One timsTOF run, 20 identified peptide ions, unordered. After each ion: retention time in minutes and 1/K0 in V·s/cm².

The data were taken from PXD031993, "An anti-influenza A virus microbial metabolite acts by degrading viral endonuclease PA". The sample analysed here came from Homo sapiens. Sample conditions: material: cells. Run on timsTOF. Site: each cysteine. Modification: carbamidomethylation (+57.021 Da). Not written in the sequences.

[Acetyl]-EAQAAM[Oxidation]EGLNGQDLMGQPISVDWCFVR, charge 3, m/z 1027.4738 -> 1/K0 1.047, RT 75.4 min
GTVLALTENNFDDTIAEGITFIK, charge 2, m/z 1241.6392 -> 1/K0 1.289, RT 87.2 min
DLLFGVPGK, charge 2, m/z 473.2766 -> 1/K0 0.807, RT 57.5 min
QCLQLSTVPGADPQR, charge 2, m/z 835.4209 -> 1/K0 1.069, RT 36.9 min
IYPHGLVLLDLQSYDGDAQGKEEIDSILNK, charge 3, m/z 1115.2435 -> 1/K0 1.140, RT 77.4 min
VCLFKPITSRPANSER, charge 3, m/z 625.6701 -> 1/K0 0.918, RT 28.7 min
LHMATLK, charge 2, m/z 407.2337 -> 1/K0 0.790, RT 14.6 min
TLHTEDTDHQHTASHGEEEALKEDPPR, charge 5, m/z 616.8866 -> 1/K0 0.913, RT 9.0 min
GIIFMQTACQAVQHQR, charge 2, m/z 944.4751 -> 1/K0 1.236, RT 46.4 min
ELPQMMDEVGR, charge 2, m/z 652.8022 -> 1/K0 0.934, RT 43.0 min
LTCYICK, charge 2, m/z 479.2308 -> 1/K0 0.836, RT 20.6 min
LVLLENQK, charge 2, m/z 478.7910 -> 1/K0 0.840, RT 31.2 min
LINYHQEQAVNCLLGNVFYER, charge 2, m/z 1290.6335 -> 1/K0 1.326, RT 71.5 min
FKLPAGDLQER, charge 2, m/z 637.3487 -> 1/K0 0.974, RT 34.2 min
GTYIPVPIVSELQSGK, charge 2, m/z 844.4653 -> 1/K0 1.095, RT 74.2 min
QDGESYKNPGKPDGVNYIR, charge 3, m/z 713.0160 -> 1/K0 0.897, RT 19.4 min
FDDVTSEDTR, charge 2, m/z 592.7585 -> 1/K0 0.907, RT 14.0 min
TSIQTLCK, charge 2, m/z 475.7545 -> 1/K0 0.829, RT 16.1 min
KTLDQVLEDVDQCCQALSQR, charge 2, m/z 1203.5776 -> 1/K0 1.264, RT 61.0 min
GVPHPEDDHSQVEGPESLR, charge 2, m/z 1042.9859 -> 1/K0 1.177, RT 20.8 min